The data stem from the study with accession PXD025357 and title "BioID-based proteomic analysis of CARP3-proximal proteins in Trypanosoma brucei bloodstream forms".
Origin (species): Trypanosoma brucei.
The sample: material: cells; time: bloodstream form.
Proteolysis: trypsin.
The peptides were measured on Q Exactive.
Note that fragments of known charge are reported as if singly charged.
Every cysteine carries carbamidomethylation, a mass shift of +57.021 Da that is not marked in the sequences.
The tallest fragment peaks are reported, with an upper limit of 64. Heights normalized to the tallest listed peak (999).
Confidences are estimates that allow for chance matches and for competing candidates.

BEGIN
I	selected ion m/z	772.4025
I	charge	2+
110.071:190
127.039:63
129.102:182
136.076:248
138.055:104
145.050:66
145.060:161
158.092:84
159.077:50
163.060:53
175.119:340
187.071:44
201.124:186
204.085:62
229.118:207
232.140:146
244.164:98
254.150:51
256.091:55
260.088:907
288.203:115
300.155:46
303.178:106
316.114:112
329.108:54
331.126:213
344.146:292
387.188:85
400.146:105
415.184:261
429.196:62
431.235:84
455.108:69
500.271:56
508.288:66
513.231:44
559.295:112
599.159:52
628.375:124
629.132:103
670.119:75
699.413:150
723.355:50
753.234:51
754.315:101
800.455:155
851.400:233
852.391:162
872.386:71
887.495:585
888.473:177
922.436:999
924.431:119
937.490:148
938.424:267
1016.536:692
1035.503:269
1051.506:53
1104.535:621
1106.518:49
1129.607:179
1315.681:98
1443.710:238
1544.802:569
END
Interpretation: VEDALESTAVERPK, probability 99%
PTMs: none
Precursor mass error: +1.0 ppm
Share of listed intensity explained: 30%
Species: Trypanosoma brucei
Residues whose order the peaks leave open: V1-E2, V10-R12, P13-K14
Identified fragments: 129.102 y1-H2O; 201.124 a2; 229.118 b2; 244.164 y2; 300.155 internal-DAL; 316.114 internal-EDA; 344.146 b3; 387.188 a4; 415.184 b4; 429.196 internal-EDAL; 628.375 y5; 699.413 y6; 800.455 y7; 887.495 y8; 1016.536 y9; 1129.607 y10; 1315.681 y12